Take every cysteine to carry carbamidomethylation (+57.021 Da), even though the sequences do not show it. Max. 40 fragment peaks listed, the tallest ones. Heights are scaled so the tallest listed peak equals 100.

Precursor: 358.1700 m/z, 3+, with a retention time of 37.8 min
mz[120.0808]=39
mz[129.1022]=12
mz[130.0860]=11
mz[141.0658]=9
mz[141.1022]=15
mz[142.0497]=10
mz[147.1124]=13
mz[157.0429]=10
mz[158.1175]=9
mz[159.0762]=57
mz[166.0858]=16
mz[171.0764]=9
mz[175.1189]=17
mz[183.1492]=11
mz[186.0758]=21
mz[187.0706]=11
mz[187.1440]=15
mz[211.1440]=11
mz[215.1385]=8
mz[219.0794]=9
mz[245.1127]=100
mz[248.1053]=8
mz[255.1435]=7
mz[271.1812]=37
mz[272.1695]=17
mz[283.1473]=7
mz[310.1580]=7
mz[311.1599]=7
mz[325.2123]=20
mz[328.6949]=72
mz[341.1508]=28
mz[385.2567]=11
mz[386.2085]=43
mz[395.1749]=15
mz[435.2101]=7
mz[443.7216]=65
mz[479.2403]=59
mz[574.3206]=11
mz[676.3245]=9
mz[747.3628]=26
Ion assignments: y1 +R = 175.12; y2 +P = 272.17; y3 +I = 385.26; y4++ +R = 271.18; y5++ +D = 328.69; y6++ +D = 386.21; y7++ +D = 443.72; y8++ +A = 479.24; b2 +N(+0.98)A = 187.07; y2-NH3 = 255.14; y7-NH3++ = 435.21; a2 = 159.08; IP-CO internal = 183.15; IP internal = 211.14
Sequence: N(+0.98)ADDDRIPR
Assignment confidence: very strong, 99%
Chemical formula: C42H69N15O18
Mass error: -5.9 ppm
Share of listed intensity explained: 49%
Backbone bonds with an ion: 8 of 8
Protein match: Eukaryotic translation initiation factor 3 subunit A (EIF3A, Q14152)
Position in protein: 1122-1130
Neutral mass: 1071.488 Da
Residues whose order the peaks leave open: none

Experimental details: Organism(s): Homo sapiens. Sample conditions: run type: fraction series; strain: HEK293; material: cells; dose: 250 µg peptide; fraction: 01. Proteins were digested with trypsin. Ion dissociation was performed by HCD.